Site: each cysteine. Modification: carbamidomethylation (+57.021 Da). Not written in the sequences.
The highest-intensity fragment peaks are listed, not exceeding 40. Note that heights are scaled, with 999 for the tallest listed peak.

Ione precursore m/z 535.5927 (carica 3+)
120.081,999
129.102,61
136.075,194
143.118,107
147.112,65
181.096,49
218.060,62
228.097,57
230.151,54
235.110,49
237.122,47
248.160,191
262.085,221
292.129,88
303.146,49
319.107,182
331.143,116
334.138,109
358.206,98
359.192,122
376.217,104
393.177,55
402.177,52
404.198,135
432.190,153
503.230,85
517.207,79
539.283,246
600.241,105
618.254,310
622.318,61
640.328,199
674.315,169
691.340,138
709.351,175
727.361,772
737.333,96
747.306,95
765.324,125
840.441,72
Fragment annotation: F immonium (120.081) | y1-H2O (129.102) | Y immonium (136.075) | y1 (147.112) | internal-CG (218.060) | y2-H2O (230.151) | y2 (248.160) | b2 (262.085) | internal-YQ (292.129) | b3 (319.107) | internal-CGI (331.143) | internal-ADF (334.138) | y3-H2O (358.206) | y3-NH3 (359.192) | y3 (376.217) | internal-TYQ (393.177) | internal-CGIA (402.177) | a4 (404.198) | b4 (432.190) | b5 (503.230) | y4 (539.283) | b6-H2O (600.241) | b6 (618.254) | y5-H2O (622.318) | y5 (640.328) | y6-H2O (709.351) | y6 (727.361) | a7 (737.333) | b7-H2O (747.306) | b7 (765.324) | y7 (840.441)
Possible peptides:
1. TCGIADFLSTYQTK (0.99)
PTMs: only the fixed ones
Formula: C70H109N17O24S
Monoisotopic mass: 1603.7552 Da
Matched intensity: 88%
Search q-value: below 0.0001
From protein: Fibrinogen gamma chain (FGG, P02679)
Protein positions: 48-61
Taxon: Homo sapiens
Observed mass: 1603.756 Da
Specificity: one end was not made by the enzyme
Stretches of unproven order: T1-C2

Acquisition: The sample comes from Homo sapiens. Conditioned media (48 h supplement-free culture or L-PRF), 3 kDa ultrafiltration, BCA assay, 10 µg protein trypsin digested; 0.5 µg peptides on Ultimate 3000 nano-LC with Orbitrap Exploris 480, label-free quantitation. Conditions of this sample: material: L-PRF conditioned medium; extract: conditioned medium, 3 kDa ultrafiltration. Digest: trypsin. The fragmentation method was HCD.